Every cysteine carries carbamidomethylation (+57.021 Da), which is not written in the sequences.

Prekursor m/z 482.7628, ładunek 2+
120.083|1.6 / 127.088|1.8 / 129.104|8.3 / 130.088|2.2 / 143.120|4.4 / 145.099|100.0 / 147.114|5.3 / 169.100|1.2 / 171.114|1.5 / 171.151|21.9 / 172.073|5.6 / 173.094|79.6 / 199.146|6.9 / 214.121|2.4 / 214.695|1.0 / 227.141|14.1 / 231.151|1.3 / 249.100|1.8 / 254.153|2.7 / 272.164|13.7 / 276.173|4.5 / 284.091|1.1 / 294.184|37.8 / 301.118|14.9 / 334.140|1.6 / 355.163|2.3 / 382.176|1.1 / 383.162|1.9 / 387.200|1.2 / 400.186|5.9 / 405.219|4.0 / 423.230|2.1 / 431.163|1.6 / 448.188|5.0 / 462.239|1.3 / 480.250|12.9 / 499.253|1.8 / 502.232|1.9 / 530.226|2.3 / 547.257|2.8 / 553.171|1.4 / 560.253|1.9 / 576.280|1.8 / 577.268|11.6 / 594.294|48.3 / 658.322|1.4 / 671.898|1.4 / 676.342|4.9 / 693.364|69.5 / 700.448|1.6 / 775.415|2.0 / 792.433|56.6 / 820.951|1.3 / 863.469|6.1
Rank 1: TAVVNGEFK
Est. probability: 99%
Molecular formula: C43H69N11O14; Monoisotopic mass: 963.5025 Da; Explained intensity: 92%; Cleavages seen: 8 of 8; Source protein: Thioredoxin-dependent peroxide reductase, mitochondrial (PRDX3, P30048); Protein's organism: Homo sapiens; Order taken from the database: none
Fragment annotation:
  120.083 imm(F)
  129.104 y1-H2O
  130.088 y1-NH3
  143.120 internal AV-CO
  145.099 a2
  147.114 y1
  171.114 internal AV
  171.151 internal VV-CO
  172.073 internal NG
  173.094 b2
  199.146 internal VV
  214.121 internal VN
  254.153 b3-H2O
  272.164 b3
  276.173 y2-H2O
  294.184 y2
  301.118 internal NGE
  334.140 internal GEF
  400.186 internal VNGE
  405.219 y3-H2O
  423.230 y3
  448.188 internal NGEF
  462.239 y4-H2O
  480.250 y4
  576.280 y5-H2O
  577.268 y5-NH3
  594.294 y5
  676.342 y6-NH3
  693.364 y6
  792.433 y7
  863.469 y8

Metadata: The sample was obtained from Homo sapiens. Precursor fragmentation: HCD.